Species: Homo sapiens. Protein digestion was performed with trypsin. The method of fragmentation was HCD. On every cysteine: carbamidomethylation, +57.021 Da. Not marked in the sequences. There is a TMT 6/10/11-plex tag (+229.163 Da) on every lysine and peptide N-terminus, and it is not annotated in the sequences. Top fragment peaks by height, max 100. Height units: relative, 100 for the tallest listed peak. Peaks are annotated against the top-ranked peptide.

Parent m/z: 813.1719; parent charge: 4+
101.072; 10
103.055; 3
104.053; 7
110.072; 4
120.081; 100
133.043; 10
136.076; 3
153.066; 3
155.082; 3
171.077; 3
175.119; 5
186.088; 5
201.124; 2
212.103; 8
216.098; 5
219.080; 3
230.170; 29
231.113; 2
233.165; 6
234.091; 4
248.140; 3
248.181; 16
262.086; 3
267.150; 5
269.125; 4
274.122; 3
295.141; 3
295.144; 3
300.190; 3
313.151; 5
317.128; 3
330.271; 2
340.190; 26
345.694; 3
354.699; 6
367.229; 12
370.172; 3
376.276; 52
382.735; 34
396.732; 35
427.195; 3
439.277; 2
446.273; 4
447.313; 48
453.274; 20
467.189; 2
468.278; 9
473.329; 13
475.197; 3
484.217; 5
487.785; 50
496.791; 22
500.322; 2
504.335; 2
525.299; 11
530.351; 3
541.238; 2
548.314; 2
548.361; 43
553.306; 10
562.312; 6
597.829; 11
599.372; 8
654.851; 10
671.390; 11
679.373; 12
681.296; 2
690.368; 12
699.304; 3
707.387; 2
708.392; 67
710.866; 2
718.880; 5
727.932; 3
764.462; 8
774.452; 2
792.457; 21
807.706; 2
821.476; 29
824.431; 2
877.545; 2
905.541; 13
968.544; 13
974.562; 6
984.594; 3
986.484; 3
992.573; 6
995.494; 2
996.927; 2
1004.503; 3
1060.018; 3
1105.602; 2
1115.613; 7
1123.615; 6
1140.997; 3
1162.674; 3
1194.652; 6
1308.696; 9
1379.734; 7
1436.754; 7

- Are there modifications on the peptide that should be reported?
  Nope.

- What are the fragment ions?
  m/z 376.276: y1
m/z 447.313: y2
m/z 548.361: y3
m/z 708.392: y4
m/z 354.699: y4(2+)
m/z 821.476: y5
m/z 968.544: y6
m/z 1115.613: y7
m/z 367.229: b1
m/z 468.278: b2
m/z 525.299: b3
m/z 679.373: b5
m/z 340.190: b5(2+)
m/z 792.457: b6
m/z 396.732: b6(2+)
m/z 905.541: b7
m/z 453.274: b7(2+)
m/z 992.573: b8
m/z 496.791: b8(2+)
m/z 1123.615: b9
m/z 562.312: b9(2+)
m/z 1194.652: b10
m/z 597.829: b10(2+)
m/z 1308.696: b11
m/z 654.851: b11(2+)
m/z 1379.734: b12
m/z 690.368: b12(2+)
m/z 1436.754: b13
m/z 718.880: b13(2+)
m/z 824.431: b15(2+)
m/z 530.351: y3-18
m/z 345.694: y4-18(2+)
m/z 774.452: b6-18
m/z 974.562: b8-18
m/z 487.785: b8-18(2+)
m/z 1105.602: b9-18
m/z 553.306: b9-18(2+)
m/z 995.494: b19-17(2+)
m/z 764.462: a6
m/z 877.545: a7
m/z 155.082: int. GP
m/z 186.088: int. AN
m/z 201.124: int. LS
m/z 212.103: int. PN
m/z 216.098: int. NT
m/z 219.080: int. SM
m/z 234.091: int. CT-28
m/z 262.086: int. CT
m/z 267.150: int. FF-28
m/z 269.125: int. GPN
m/z 274.122: int. IC
m/z 295.141: int. PNT-18
m/z 295.144: int. FF
m/z 313.151: int. PNT
m/z 317.128: int. MAN
m/z 370.172: int. GPNT
m/z 427.195: int. PNTN
m/z 484.217: int. PNTNG
m/z 101.072: immonium Q
m/z 104.053: immonium M
m/z 110.072: immonium H
m/z 120.081: immonium F
m/z 133.043: immonium C(cam)
m/z 230.170: intact tag

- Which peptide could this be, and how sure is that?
  HTGPGILSMANAGPNTNGSQFFICTAK
ID confidence: 99%

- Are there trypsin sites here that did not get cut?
  No, none.